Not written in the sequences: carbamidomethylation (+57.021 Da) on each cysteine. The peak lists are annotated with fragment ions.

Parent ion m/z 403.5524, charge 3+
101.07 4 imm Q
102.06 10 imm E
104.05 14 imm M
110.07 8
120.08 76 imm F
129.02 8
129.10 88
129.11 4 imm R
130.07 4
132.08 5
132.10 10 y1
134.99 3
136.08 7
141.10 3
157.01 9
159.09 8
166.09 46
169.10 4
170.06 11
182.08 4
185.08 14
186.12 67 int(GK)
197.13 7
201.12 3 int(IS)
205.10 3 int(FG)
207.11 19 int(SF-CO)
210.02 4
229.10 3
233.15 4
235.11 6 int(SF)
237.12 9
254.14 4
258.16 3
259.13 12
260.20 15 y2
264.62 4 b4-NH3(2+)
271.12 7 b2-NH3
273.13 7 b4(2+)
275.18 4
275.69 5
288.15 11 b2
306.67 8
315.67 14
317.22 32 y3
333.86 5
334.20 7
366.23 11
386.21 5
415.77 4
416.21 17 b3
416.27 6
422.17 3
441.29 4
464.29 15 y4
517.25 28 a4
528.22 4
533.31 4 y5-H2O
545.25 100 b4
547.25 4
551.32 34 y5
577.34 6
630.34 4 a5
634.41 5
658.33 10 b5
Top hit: MRQEISFGKL
Posterior probability: 99%
Elemental formula: C53H89N15O15S
Share of listed intensity explained: 58%
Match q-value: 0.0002

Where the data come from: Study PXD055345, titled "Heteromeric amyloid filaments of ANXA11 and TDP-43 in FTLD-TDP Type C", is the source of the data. In terms of species, the sample is from Homo sapiens. Sample details: material: prefrontal cortex, sarkosyl-insoluble filament extract; clinical group: FTLD-TDP type C; extract: sarkosyl-insoluble, chymotrypsin digest; fraction: 4. The enzyme used for digestion was chymotrypsin. Fragmentation by HCD; spectra measured on Q Exactive Plus.